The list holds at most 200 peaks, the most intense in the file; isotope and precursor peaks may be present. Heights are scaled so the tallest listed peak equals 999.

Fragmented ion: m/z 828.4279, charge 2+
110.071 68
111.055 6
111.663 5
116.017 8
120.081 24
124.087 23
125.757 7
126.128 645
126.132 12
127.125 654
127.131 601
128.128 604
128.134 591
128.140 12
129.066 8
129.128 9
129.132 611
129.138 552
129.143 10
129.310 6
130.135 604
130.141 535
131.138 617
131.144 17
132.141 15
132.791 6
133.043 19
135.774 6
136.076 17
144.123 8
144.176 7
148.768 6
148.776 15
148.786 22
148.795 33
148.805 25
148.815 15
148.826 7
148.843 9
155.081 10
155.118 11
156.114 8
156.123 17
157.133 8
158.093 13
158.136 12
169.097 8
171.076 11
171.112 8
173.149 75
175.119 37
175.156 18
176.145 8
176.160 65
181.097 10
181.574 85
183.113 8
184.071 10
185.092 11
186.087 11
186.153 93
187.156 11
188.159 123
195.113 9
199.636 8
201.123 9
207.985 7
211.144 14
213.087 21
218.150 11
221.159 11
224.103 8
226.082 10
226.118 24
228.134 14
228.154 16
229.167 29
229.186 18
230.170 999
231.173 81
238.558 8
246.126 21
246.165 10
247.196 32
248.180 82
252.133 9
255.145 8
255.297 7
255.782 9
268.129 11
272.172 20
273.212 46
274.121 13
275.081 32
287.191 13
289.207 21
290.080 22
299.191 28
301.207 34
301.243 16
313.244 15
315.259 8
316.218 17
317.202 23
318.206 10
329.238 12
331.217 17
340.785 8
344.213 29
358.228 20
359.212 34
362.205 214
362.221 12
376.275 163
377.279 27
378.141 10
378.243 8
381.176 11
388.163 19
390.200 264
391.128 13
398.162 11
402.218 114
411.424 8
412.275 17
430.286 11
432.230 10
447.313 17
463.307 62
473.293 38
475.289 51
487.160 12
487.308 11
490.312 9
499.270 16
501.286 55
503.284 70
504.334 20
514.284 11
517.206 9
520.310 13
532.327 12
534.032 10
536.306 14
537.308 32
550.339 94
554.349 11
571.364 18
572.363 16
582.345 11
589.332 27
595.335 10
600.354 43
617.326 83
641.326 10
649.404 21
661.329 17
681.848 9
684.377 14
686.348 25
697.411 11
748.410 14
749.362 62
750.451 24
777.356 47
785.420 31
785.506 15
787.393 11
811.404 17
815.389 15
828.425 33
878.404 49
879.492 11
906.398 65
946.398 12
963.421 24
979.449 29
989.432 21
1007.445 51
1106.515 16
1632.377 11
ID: [TMT6plex]-C[Carbamidomethyl]LNC[Carbamidomethyl]ETVSSK[TMT6plex] [99%]
Intensity explained: 77%; Bonds covered: 9 of 9; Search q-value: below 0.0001; Protein: Ubiquitin carboxyl-terminal hydrolase 46 (Usp46, P62069); Location: 182-191; Taxon: Mus musculus; Measured neutral mass: 1654.841 Da; Residues whose order the peaks leave open: none
Peak assignments:
376.275: y1
463.307: y2
550.339: y3
649.404: y4
750.451: y5
879.492: y6
390.200: b1
503.284: b2
617.326: b3
777.356: b4
906.398: b5
1007.445: b6
1106.515: b7
532.327: y3-18
989.432: b6-18
362.205: a1
475.289: a2
589.332: a3
749.362: a4
878.404: a5
979.449: a6
828.425: parent^2
388.163: int(LNC[Carbamidomethyl])
391.128: int(C[Carbamidomethyl]ET)
517.206: int(LNC[Carbamidomethyl]E)
133.043: imm C(cam)
230.170: cleaved tag
126.128: tag reporter
126.132: tag reporter
127.125: tag reporter
127.131: tag reporter
128.128: tag reporter
128.134: tag reporter
128.140: tag reporter
129.128: tag reporter
129.132: tag reporter
129.138: tag reporter
129.143: tag reporter
130.135: tag reporter
130.141: tag reporter
131.138: tag reporter
131.144: tag reporter
132.141: tag reporter iso1
231.173: cleaved tag iso1
377.279: y1 iso1

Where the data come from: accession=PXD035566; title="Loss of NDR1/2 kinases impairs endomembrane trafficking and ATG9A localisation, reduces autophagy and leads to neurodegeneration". Source organism: Mus musculus. Conditions of this sample: strain: C57BL/6J background; material: hippocampus; time: postnatal day 20; extract: total proteome (phospho-enrichment flow-through), high-pH reversed-phase fraction; tmt mix: 5 control and 5 Ndr1/2 double knockout hippocampi; fraction: high-pH fraction 4. Digestion protease: trypsin. MS2 spectra: HCD, acquired on Orbitrap Eclipse.